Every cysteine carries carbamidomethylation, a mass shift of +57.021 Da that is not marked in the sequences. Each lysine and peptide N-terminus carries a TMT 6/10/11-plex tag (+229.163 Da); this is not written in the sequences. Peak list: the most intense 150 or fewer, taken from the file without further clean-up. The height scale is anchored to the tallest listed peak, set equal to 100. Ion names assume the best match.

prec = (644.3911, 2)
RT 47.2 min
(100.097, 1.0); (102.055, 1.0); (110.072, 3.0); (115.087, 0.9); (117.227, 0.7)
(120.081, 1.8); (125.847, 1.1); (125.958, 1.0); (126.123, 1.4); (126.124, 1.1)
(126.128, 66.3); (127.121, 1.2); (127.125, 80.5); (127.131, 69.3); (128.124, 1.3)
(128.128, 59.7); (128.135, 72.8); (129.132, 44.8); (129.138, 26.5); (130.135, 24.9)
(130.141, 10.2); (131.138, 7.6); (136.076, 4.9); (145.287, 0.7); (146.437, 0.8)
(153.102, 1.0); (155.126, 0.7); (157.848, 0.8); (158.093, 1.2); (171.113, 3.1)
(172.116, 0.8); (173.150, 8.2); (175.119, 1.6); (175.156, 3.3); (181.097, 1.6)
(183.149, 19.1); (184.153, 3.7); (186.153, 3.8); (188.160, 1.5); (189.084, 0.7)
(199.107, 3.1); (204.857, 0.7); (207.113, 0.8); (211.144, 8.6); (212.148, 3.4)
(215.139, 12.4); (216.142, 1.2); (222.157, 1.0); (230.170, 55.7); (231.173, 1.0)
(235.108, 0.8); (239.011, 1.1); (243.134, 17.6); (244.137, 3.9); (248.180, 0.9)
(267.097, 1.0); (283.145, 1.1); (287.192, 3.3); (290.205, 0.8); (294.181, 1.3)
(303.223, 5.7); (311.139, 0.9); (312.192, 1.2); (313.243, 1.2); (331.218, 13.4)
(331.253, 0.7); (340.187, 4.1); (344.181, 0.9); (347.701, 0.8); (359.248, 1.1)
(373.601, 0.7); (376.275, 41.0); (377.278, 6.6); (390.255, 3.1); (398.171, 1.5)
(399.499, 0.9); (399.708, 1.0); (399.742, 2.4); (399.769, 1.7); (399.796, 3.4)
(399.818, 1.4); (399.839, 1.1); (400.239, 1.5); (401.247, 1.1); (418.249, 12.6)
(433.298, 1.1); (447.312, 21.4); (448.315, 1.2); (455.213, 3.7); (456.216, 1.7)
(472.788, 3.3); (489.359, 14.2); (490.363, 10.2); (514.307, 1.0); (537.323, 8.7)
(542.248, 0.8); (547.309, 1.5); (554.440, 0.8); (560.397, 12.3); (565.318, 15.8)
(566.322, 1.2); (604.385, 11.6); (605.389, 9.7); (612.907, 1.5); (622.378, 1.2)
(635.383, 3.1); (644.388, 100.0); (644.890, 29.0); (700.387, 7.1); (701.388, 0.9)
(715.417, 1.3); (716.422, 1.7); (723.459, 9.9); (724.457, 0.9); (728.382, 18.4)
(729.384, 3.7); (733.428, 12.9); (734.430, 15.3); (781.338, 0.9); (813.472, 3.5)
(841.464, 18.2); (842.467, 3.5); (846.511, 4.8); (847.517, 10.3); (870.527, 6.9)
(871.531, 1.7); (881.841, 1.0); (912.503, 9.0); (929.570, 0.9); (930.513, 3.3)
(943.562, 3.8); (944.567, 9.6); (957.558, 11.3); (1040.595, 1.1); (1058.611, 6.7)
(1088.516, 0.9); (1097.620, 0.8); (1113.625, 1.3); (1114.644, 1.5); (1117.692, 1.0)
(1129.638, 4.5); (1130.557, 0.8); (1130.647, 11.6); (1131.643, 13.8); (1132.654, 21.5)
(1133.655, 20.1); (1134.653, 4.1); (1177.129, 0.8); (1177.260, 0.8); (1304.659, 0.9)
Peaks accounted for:
- F immonium, 120.081
- tag reporter, 126.123
- tag reporter, 126.124
- tag reporter, 126.128
- tag reporter, 127.121
- tag reporter, 127.125
- tag reporter, 127.131
- tag reporter, 128.124
- tag reporter, 128.128
- tag reporter, 128.135
- tag reporter, 129.132
- tag reporter, 129.138
- tag reporter, 130.135
- tag reporter, 130.141
- tag reporter, 131.138
- Y immonium, 136.076
- cleaved tag, 230.170
- cleaved tag iso1, 231.173
- a1, 303.223
- b1, 331.218
- y1-NH3, 359.248
- y1, 376.275
- y1 iso1, 377.278
- a2, 390.255
- int(SFY), 398.171
- b2-H2O, 400.239
- b2, 418.249
- y2, 447.312
- y2 iso1, 448.315
- a3, 537.323
- b3-H2O, 547.309
- y3, 560.397
- b3, 565.318
- b3 iso1, 566.322
- prec-H2O++, 635.383
- prec++, 644.388
- prec++ iso1, 644.890
- a4, 700.387
- a4 iso1, 701.388
- y4, 723.459
- y4 iso1, 724.457
- b4, 728.382
- b4 iso1, 729.384
- a5, 813.472
- b5, 841.464
- b5 iso1, 842.467
- y5, 870.527
- y5 iso1, 871.531
- b6, 912.503
- y6, 957.558
Best hit: TSFYLAK
Certainty: almost certain, 99%
Molecular formula: C56[13C]8H100N10[15N]2O15 | Cleavages seen: 6 of 6 | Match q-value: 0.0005 | Protein: Gamma-glutamyl hydrolase (Ggh, Q62867) | Taxon: Rattus norvegicus | Measured neutral mass: 1286.768 Da | Order not fixed by the main ion series: none

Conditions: The sample was prepared from Rattus norvegicus. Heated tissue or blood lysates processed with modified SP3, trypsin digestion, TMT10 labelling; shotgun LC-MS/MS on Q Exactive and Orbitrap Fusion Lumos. Peptides were generated by digestion with trypsin. The peptide ions were fragmented by HCD.